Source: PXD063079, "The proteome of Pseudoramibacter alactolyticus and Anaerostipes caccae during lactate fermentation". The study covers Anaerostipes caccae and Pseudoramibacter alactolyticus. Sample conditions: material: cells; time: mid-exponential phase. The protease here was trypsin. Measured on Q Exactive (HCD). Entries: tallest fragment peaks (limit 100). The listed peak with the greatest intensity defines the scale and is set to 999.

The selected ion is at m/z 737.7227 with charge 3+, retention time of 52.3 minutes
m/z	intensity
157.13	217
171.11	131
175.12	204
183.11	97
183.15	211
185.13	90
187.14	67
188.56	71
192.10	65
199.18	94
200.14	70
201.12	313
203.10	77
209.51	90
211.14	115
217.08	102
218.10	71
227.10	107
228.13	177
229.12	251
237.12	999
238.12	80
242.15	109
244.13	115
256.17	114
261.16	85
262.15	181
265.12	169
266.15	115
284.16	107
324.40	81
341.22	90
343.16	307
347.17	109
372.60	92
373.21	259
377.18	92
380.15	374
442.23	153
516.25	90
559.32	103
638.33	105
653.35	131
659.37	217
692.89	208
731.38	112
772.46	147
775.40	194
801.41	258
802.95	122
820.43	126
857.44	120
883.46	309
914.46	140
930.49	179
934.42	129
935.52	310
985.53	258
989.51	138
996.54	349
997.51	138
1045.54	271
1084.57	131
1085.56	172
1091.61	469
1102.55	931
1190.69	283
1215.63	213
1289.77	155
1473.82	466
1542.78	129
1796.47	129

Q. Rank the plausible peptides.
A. TYDINMPSVVGVYLTGKPEK
ID confidence: very likely, 90%

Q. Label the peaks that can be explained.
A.
y3	373.21
y6	659.37
y7	772.46
y8	935.52
y10	1091.61
y11	1190.69
y12	1289.77
y14	1473.82
y15++	802.95
b2	265.12
b3	380.15
y4-H2O++	242.15
a2	237.12
int VVG	256.17
int PSV-H2O	266.15
int PSV	284.16
int DIN	343.16